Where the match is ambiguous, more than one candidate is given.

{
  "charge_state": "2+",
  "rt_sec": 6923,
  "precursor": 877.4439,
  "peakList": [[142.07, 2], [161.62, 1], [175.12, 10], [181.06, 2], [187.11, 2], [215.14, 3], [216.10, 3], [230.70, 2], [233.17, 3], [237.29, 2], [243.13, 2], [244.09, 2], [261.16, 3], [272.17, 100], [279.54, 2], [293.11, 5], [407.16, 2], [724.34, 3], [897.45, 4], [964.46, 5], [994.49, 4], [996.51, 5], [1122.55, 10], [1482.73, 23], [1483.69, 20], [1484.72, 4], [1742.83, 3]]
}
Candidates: {"LFEELGAHVEELDPR": "secure, 99%"}
Theoretical neutral mass: 1752.8683 Da
Error: +2.8 ppm
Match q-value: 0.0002
Source protein: Amidase (B9G79_05750, A0A1Z3N6M9)
Residues: 300-314
Organism: Bdellovibrio bacteriovorus
Measured neutral mass: 1752.873 Da
Residues the ladder does not order: L1-F2, E3-L5, G6-A7, E10-D13
Peak identities:
- 175.12: y1
- 272.17: y2
- 994.49: y8
- 1122.55: y10
- 261.16: b2
- 897.45: b8
- 996.51: b9
- 1482.73: b13
- 233.17: a2
- 215.14: internal EL-CO
- 243.13: internal EL

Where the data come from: Sample details: organism: Bdellovibrio bacteriovorus; material: cells; extract: whole cell extract; method: Q Exactive, HCD, 120 min gradient. Protease for the digest: trypsin. Fragmentation mode: HCD.